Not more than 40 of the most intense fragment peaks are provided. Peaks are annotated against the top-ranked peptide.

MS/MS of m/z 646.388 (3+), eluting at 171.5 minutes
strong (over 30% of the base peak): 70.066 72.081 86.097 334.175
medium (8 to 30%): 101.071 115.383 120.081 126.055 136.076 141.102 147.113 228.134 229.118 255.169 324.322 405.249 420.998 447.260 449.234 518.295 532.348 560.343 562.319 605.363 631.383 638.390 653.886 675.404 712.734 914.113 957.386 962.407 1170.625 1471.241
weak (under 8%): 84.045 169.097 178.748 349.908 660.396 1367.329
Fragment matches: 147.113 [y1 +K], 449.234 [y4 +SNT], 562.319 [y5 +L], 675.404 [y6 +I], 605.363 [y11++], 653.886 [y12++ +P], 334.175 [b3 +LGY], 447.260 [b4 +L], 560.343 [b5 +L], 631.383 [b6 +A], 532.348 [a5], 141.102 [int(AP-CO)], 169.097 [int(AP)], 228.134 [int(VQ)], 405.249 [int(PPPL)], 70.066 [immonium P], 72.081 [immonium V], 84.045 [immonium Q-NH3], 86.097 [immonium L/I], 101.071 [immonium Q], 136.076 [immonium Y]
ID: LGYLLAPPPLVQILSNTK
Certainty: 99%
Mods: none | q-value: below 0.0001 | Observed mass: 1936.142 Da

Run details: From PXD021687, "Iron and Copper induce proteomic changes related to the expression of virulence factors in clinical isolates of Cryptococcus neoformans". Species of origin: Cryptococcus neoformans VNI. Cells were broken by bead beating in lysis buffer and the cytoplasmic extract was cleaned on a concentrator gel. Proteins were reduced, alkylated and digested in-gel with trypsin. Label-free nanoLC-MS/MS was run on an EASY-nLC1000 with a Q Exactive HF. Recorded for this sample: strain: clinical isolate 2807 (VNI); material: cytoplasmic protein extract of yeast cells; medium: minimal medium. Peptides were generated by digestion with trypsin. The measurements were made on Q Exactive HF.